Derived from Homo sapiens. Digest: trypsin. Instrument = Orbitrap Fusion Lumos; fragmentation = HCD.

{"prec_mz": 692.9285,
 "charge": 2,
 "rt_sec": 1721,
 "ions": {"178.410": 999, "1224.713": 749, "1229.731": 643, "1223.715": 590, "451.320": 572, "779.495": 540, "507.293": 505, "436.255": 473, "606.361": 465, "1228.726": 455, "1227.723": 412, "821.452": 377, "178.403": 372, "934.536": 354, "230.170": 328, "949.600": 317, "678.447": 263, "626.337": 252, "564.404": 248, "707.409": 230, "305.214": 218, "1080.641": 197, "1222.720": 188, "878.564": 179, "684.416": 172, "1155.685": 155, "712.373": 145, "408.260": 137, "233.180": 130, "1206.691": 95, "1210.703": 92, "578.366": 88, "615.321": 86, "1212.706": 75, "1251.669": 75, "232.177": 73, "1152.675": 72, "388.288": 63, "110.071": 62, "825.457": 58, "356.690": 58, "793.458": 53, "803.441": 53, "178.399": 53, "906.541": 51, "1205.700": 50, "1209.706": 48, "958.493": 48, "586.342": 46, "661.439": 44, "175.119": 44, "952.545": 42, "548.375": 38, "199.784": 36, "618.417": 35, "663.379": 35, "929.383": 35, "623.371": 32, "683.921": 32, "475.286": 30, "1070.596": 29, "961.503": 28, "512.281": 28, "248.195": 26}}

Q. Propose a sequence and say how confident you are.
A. (+304.21)-MAVTNLK(+304.21) - 0.99

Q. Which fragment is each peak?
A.
y1	451.320
y2	564.404
y3	678.447
y4	779.495
y5	878.564
y6	949.600
b1	436.255
b2	507.293
b3	606.361
b4	707.409
b5	821.452
b6	934.536
b5-H2O	803.441
a1	408.260
a3	578.366
a5	793.458
a6	906.541
p-H2O++	683.921
p-NH3++	684.416
intact tag	305.214

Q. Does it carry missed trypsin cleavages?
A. No.

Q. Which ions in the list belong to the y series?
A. y1, y2, y3, y4, y5 and y6.

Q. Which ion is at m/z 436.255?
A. At m/z 436.255: b1, corresponding to the first residue (M), charge 1+.

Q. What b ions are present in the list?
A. b1, b2, b3, b4, b5 and b6.